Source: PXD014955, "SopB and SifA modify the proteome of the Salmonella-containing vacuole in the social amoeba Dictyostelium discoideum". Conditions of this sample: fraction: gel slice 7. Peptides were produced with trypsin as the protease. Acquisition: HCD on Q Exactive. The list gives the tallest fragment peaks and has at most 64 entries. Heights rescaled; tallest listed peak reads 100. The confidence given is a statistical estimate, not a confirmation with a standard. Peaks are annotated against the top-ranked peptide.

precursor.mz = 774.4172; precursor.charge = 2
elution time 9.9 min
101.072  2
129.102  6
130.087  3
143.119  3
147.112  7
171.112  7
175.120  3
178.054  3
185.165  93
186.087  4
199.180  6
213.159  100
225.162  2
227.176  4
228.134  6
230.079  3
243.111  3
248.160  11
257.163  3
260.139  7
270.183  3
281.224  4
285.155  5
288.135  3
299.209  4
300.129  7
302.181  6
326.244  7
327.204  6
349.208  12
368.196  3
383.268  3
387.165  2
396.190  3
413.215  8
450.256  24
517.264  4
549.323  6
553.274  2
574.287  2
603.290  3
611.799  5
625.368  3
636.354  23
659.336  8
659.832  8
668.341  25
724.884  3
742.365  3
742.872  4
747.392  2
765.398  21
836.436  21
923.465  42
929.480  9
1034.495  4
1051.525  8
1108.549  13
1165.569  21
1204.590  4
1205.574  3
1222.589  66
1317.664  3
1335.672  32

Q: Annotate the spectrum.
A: b2 at 213.159, a2 at 185.165, y13 at 1222.589, y9 at 923.465, y14 at 1335.672, y14++ at 668.341, y4 at 450.256, y6 at 636.354, y7 at 765.398, y12 at 1165.569, y8 at 836.436, y11 at 1108.549, y3 at 349.208, y2 at 248.160, y10 at 1051.525, y14-NH3++ at 659.832, y14-H2O++ at 659.336, internal GGGQ at 300.129, y1 at 147.112, b3 at 326.244, internal LG at 171.112, internal LGG at 228.134, y1-H2O at 129.102, internal IL-CO at 199.180, y5 at 549.323, internal LGGG at 285.155, y13++ at 611.799, internal GQ at 186.087, y10-NH3 at 1034.495, y10-H2O++ at 517.264, y13-H2O at 1204.590, internal IL at 227.176, y14-H2O at 1317.664, internal LG-CO at 143.119, y15++ at 724.884, y1-NH3 at 130.087, internal GGQ at 243.111, y13-NH3 at 1205.574, b7 at 625.368, y13-NH3++ at 603.290, b4 at 383.268, y12-H2O++ at 574.287, imm Q at 101.072, y7-H2O at 747.392

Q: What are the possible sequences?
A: VILGGGQSAESVTTTK
ID confidence: 99%